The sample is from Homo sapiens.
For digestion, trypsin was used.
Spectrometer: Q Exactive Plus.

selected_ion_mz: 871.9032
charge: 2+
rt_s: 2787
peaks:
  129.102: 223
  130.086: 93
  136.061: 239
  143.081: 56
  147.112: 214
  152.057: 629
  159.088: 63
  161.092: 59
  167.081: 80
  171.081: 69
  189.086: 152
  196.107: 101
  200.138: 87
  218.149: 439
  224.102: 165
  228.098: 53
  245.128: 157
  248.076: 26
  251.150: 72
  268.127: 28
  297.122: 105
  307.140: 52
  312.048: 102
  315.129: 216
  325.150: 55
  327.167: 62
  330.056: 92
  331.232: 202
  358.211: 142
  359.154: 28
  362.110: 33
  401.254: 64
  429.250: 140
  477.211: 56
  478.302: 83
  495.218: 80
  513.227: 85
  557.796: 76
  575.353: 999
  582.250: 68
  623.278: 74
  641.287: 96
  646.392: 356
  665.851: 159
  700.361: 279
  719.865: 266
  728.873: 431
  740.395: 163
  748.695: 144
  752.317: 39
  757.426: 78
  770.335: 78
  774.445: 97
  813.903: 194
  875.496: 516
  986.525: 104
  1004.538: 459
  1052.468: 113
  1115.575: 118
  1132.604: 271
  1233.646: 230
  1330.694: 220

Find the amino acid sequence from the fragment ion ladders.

For the precursor at m/z 871.9032 in charge state 2+, the neutral mass is 1741.792 Da.

y ladder as read from the C-terminus, with water plus a proton (19.018) as the base:
y1 147.112: +128.094 = K
y2 218.149: +71.037 = A
y3 331.232: +113.083 = L/I
y4 478.302: +147.070 = F
y5 575.353: +97.051 = P
y6 646.392: +71.039 = A
y7 774.445: +128.053 = Q
y8 875.496: +101.051 = T
y9 1004.538: +129.042 = E
y10 1132.604: +128.066 = Q
y11 1233.646: +101.042 = T
y12 1330.694: +97.048 = P
The gap from the last y ion to the whole peptide (MH+) is 412.11, which corresponds to residues left unassigned

What the steps support is <412.11>PTQETQAPFLAK; they leave the rest open. L stands for leucine or isoleucine, which have the same mass.

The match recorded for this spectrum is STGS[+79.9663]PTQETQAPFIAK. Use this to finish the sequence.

412.11: STGS[+79.9663], 412.100 by calculation
The peptide's calculated mass is 1741.792 Da.

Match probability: 0.99
Fragment matches:
  129.102 y1-18
  130.086 y1-17
  147.112 y1
  161.092 a2
  189.086 b2
  200.138 y2-18
  218.149 y2
  228.098 b3-18
  245.128 int PF
  315.129 b4-98
  327.167 int PTQ
  331.232 y3
  358.211 int PFI
  359.154 int TQE
  429.250 y8-18(2+)
  478.302 y4
  513.227 b6-98
  557.796 y10-18(2+)
  575.353 y5
  641.287 b7-98
  646.392 y6
  665.851 y12(2+)
  700.361 y13-98(2+)
  728.873 y14-98(2+)
  757.426 y7-17
  770.335 b8-98
  774.445 y7
  875.496 y8
  986.525 y9-18
  1004.538 y9
  1115.575 y10-17
  1132.604 y10
  1233.646 y11
  1330.694 y12